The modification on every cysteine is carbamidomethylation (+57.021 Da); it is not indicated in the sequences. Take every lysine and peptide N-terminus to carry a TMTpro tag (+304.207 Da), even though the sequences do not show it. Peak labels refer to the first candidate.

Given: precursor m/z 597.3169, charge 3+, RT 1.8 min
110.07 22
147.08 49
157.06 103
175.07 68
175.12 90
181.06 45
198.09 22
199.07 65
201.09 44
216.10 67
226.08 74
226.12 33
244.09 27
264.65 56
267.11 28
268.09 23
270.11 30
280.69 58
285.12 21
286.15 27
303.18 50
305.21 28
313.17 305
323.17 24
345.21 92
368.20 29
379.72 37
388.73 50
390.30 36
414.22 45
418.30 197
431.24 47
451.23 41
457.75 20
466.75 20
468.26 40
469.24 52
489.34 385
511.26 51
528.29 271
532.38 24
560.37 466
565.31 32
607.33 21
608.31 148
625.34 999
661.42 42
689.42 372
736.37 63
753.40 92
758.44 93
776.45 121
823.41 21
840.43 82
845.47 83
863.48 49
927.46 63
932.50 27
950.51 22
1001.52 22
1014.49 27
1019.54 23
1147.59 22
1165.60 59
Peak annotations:
| m/z | ion |
|---|---|
| 147.08 | internal SS-CO |
| 157.06 | internal SS-H2O |
| 175.07 | internal SS |
| 175.12 | y1+ |
| 198.09 | internal SQ-H2O |
| 201.09 | internal AE |
| 216.10 | internal SQ |
| 226.12 | internal QP |
| 264.65 | y4++ |
| 286.15 | y2-NH3+ |
| 303.18 | y2+ |
| 305.21 | cleaved tag |
| 313.17 | y5++ |
| 323.17 | internal QPP |
| 390.30 | a1+ |
| 418.30 | b1+ |
| 431.24 | y3+ |
| 451.23 | internal QPPQ |
| 489.34 | b2+ |
| 511.26 | y4-NH3+ |
| 528.29 | y4+ |
| 532.38 | a3+ |
| 560.37 | b3+ |
| 608.31 | y5-NH3+ |
| 625.34 | y5+ |
| 661.42 | a4+ |
| 689.42 | b4+ |
| 736.37 | y6-NH3+ |
| 753.40 | y6+ |
| 758.44 | b5-H2O+ |
| 776.45 | b5+ |
| 823.41 | y7-NH3+ |
| 840.43 | y7+ |
| 845.47 | b6-H2O+ |
| 863.48 | b6+ |
| 927.46 | y8+ |
| 932.50 | b7-H2O+ |
| 950.51 | b7+ |
| 1014.49 | y9+ |
| 1019.54 | b8-H2O+ |
| 1147.59 | b9-H2O+ |
| 1165.60 | b9+ |
Assignment: LAAESSSSQPPQQR
Estimated confidence: very high
Next best: none in contention
Modified residues: only the fixed ones | Chemical formula: C68[13C]7H125N21[15N]2O27 | Calculated monoisotopic mass: 1788.9291 Da | Precursor mass error: -0.1 ppm | Bond coverage: 13 of 13 | Taxon: Homo sapiens | Precursor neutral mass: 1788.929 Da

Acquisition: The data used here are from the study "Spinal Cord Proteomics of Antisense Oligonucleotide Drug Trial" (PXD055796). The origin of the sample is Homo sapiens. The sample: run type: fraction series; material: spinal cord tissue; extract: high-pH reversed-phase peptide fraction; fraction: 60. Protease for the digest: trypsin. Data were collected with HCD fragmentation on Orbitrap Astral.